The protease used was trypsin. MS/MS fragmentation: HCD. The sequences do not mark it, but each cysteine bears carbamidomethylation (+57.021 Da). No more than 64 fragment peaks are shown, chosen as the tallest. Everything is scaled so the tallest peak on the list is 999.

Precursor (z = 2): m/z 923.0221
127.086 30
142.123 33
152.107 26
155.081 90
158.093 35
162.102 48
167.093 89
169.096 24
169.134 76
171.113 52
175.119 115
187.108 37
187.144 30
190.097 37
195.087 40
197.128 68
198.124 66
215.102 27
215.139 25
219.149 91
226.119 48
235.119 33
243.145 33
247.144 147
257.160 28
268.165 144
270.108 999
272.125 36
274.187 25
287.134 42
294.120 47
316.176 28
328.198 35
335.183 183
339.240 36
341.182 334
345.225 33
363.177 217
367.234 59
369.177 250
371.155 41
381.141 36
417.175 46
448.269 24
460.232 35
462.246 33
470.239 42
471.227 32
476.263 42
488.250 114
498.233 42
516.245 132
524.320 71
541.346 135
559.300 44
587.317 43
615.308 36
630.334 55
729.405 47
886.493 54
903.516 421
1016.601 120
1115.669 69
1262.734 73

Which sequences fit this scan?
LTPGDVFVIPAGHPVAVR 0.99

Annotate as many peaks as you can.
175.119 = y1 +R | 274.187 = y2 +V | 345.225 = y3 +A | 541.346 = y5 +PV | 903.516 = y9 | 1016.601 = y10 +I | 1115.669 = y11 +V | 1262.734 = y12 +F | 215.139 = b2 +LT | 158.093 = y1-NH3 | 257.160 = y2-NH3 | 328.198 = y3-NH3 | 524.320 = y5-NH3 | 886.493 = y9-NH3 | 197.128 = b2-H2O | 187.144 = a2 | 226.119 = internal-PAG | 268.165 = internal-PVA | 270.108 = internal-PGD | 272.125 = internal-GDV | 363.177 = internal-PAGH | 367.234 = internal-PVAV | 369.177 = internal-PGDV | 371.155 = internal-TPGD | 460.232 = internal-PAGHP | 516.245 = internal-PGDVF | 559.300 = internal-PAGHPV

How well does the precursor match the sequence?
The calculated m/z is 923.0227, so the error is -0.7 ppm.